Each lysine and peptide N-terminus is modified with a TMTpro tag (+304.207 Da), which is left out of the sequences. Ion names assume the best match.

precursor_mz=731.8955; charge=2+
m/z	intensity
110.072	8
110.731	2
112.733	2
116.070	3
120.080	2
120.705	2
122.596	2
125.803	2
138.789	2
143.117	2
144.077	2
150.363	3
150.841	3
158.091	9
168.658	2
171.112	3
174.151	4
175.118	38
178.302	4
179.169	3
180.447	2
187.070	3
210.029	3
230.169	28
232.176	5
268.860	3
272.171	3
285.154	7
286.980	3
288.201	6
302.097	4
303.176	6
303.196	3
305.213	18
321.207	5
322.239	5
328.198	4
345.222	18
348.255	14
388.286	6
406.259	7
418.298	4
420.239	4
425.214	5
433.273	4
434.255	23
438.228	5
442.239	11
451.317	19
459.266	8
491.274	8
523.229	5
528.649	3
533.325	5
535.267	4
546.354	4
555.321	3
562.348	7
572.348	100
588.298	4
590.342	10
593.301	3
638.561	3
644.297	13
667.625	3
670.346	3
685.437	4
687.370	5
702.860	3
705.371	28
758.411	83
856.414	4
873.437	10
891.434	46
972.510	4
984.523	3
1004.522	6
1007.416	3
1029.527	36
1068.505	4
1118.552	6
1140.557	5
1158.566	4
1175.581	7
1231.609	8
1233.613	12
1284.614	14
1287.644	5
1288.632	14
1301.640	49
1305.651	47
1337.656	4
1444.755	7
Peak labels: int. GL-CO (143.117), y(1)-NH3 (158.091), int. GL (171.112), y(1) (175.118), int. DA (187.070), int. ING (285.154), y(2) (288.201), int. DAD (302.097), cleaved tag (305.213), y(3)-NH3 (328.198), y(3) (345.222), a(1) (406.259), b(1) (434.255), y(4)-NH3 (442.239), y(4) (459.266), b(2) (491.274), y(5)-NH3 (555.321), a(3) (562.348), y(5) (572.348), b(3) (590.342), y(6)-NH3 (670.346), y(6) (687.370), b(4) (705.371), y(7) (758.411), y(8)-NH3 (856.414), y(8) (873.437), b(6) (891.434), y(9) (972.510), b(7) (1004.522), y(10) (1029.527), b(8) (1118.552), b(9) (1175.581)
Match: Q[Deamidated]GVDADINGLR
P(correct): 99%
Could also be: n/a
Precursor error: +1.1 ppm
Backbone bonds with an ion: 10 of 10
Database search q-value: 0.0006
Source protein: Keratin, type I cytoskeletal 9 (KRT9, P35527)
Measured neutral mass: 1461.776 Da
Order not fixed by the main ion series: none

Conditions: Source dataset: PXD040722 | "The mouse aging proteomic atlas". The sample material stems from Mus musculus. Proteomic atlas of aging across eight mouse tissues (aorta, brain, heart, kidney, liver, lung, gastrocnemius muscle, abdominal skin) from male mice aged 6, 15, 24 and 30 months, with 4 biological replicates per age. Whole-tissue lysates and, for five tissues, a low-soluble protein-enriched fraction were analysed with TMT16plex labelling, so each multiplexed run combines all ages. Conditions of this sample: strain: C57BL/6J; genotype: wild type; mixed in run: ages 6, 15, 24 and 30 months. Peptides were generated by digestion with trypsin. What were the spectra measured on? Orbitrap Fusion Lumos.